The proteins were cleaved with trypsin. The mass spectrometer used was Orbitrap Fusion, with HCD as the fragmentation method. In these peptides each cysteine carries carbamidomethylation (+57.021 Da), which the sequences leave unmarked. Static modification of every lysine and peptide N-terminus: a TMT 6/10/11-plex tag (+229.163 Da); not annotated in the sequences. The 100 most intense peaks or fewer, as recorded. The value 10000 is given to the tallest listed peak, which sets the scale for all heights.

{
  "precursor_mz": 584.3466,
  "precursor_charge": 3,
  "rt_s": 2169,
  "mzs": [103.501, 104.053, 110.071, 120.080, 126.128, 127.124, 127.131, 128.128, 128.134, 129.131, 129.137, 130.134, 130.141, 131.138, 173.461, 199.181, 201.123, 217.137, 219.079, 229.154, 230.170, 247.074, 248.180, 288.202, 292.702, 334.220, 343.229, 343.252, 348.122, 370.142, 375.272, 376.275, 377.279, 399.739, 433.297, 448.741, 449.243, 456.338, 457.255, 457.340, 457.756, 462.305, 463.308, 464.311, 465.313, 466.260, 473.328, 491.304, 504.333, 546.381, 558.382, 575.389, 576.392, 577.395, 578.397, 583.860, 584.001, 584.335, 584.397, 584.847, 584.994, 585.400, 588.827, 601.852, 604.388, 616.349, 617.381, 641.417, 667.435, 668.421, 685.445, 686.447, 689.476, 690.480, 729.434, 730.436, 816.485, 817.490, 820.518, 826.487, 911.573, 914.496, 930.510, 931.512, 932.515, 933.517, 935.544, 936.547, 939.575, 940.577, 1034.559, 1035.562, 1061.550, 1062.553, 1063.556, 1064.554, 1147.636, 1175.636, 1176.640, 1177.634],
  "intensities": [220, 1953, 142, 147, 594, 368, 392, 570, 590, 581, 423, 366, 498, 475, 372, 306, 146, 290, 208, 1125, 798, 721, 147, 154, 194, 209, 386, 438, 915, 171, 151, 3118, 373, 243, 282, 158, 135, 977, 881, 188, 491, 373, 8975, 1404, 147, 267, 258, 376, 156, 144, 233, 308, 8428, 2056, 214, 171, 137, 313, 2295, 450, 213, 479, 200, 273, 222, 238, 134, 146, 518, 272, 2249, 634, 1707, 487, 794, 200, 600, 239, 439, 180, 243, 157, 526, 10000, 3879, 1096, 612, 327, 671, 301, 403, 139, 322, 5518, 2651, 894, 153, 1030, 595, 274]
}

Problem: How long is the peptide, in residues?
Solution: The peptide is 11 residues long.

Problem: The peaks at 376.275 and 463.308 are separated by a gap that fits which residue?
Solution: The two peaks differ by 87.033; this matches serine (S), residue mass 87.032.

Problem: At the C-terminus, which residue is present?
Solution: K, that is, lysine.

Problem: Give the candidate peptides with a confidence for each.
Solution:
- LLQTMDMIISK: confident, 99%

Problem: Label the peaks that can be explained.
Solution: 376.275 -> y1 +K, 463.308 -> y2 +S, 576.392 -> y3 +I, 689.476 -> y4 +I, 820.518 -> y5 +M, 935.544 -> y6 +D, 343.252 -> b1 +L, 456.338 -> b2 +L, 685.445 -> b4 +QT, 816.485 -> b5 +M, 931.512 -> b6 +D, 1062.553 -> b7 +M, 1175.636 -> b8 +I, 558.382 -> y3-H2O, 667.435 -> b4-H2O, 668.421 -> b4-NH3, 1034.559 -> a7, 1147.636 -> a8, 201.123 -> int. IS, 219.079 -> int. MD-CO, 247.074 -> int. MD, 348.122 -> int. TMD, 104.053 -> immonium M, 230.170 -> tag ion, 126.128 -> tag reporter, 127.124 -> tag reporter, 127.131 -> tag reporter, 128.128 -> tag reporter, 128.134 -> tag reporter, 129.131 -> tag reporter, 129.137 -> tag reporter, 130.134 -> tag reporter, 130.141 -> tag reporter, 131.138 -> tag reporter, 377.279 -> y1 13C, 457.340 -> b2 13C, 464.311 -> y2 13C, 465.313 -> y2 13C2, 577.395 -> y3 13C, 578.397 -> y3 13C2, 686.447 -> b4 13C, 690.480 -> y4 13C, 817.490 -> b5 13C, 932.515 -> b6 13C, 933.517 -> b6 13C2, 936.547 -> y6 13C, 1035.562 -> a7 13C, 1063.556 -> b7 13C, 1064.554 -> b7 13C2, 1176.640 -> b8 13C, 1177.634 -> b8 13C2

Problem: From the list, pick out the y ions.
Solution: y1, y2, y3, y4, y5 and y6.

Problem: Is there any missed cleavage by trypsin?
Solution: No site was missed.

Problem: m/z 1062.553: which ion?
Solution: You are looking at b7 at m/z 1062.553, which corresponds to the first 7 residues (LLQTMDM), charge 1+.